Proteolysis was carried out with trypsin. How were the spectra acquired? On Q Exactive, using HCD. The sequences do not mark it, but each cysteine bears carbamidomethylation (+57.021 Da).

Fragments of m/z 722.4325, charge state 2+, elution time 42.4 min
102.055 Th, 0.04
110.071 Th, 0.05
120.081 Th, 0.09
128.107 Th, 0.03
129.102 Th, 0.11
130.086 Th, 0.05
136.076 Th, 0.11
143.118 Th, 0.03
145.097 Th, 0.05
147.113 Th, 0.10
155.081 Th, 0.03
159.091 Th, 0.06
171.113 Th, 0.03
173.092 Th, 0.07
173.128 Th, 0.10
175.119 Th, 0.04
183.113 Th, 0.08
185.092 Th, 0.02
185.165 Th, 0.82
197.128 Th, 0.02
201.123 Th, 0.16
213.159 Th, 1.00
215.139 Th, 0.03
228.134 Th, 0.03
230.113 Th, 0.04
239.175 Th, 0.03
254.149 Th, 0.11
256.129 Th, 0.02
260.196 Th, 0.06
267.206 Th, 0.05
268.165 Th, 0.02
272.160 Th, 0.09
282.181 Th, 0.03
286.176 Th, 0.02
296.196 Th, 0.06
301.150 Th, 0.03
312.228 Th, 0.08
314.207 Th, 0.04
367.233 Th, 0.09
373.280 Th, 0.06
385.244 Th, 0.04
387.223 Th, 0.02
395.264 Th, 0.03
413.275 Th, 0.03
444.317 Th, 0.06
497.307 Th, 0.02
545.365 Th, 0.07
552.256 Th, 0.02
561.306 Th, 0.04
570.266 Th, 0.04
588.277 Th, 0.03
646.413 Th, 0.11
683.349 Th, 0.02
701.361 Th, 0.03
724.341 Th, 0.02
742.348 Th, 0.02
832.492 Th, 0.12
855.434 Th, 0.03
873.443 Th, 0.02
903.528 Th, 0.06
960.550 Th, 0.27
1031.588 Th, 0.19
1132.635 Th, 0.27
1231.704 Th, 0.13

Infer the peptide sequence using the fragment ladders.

Converting the precursor at m/z 722.4325 (2+) to neutral mass gives 1442.850 Da.

y series, reading in from the C-terminus, initial value water plus a proton (19.018):
y1 147.113: +128.095 = K
y2 260.196: +113.083 = L/I
y3 373.280: +113.084 = L/I
y4 444.317: +71.037 = A
y5 545.365: +101.048 = T
y6 646.413: +101.048 = T
y7 832.492: +186.079 = W
y8 903.528: +71.036 = A
y9 960.550: +57.022 = G
y10 1031.588: +71.038 = A
y11 1132.635: +101.047 = T
y12 1231.704: +99.069 = V
From the final y ion to the whole peptide (MH+): 212.15 = possibly L/I + V

b ladder (N-terminus first), start = proton (1.007):
b2 213.159: +212.152 = possibly L/I + V
b3 312.228: +99.069 = V
b4 413.275: +101.047 = T

Combined: [212.152]VTAGAWTTALLK. These steps give only the mass of each gap. L stands for leucine or isoleucine, which have the same mass.

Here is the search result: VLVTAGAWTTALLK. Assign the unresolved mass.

Gap 212.152 -> VL (212.152)
Whole peptide: calculated 1442.850 Da, measured 1442.850.

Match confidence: 99%
Fragment ions: 213.159 b2 | 185.165 a2 | 960.550 y9 | 1132.635 y11 | 1031.588 y10 | 201.123 int(VT) | 1231.704 y12 | 832.492 y7 | 254.149 int(VTA-H2O) | 129.102 y1-H2O | 646.413 y6 | 173.128 int(VT-CO) | 147.113 y1 | 272.160 int(VTA) | 312.228 b3 | 183.113 int(VT-H2O) | 545.365 y5 | 173.092 int(TA) | 260.196 y2 | 444.317 y4 | 159.091 imm. W | 903.528 y8 | 296.196 int(LVT-H2O) | 373.280 y3 | 130.086 y1-NH3 | 145.097 int(TA-CO) | 385.244 int(LVTA) | 230.113 int(TAG) | 314.207 int(LVT) | 301.150 int(TAGA) | 413.275 b4 | 395.264 b4-H2O | 155.081 int(TA-H2O) | 387.223 int(TTAL) | 268.165 int(TAL-H2O) | 286.176 int(TAL)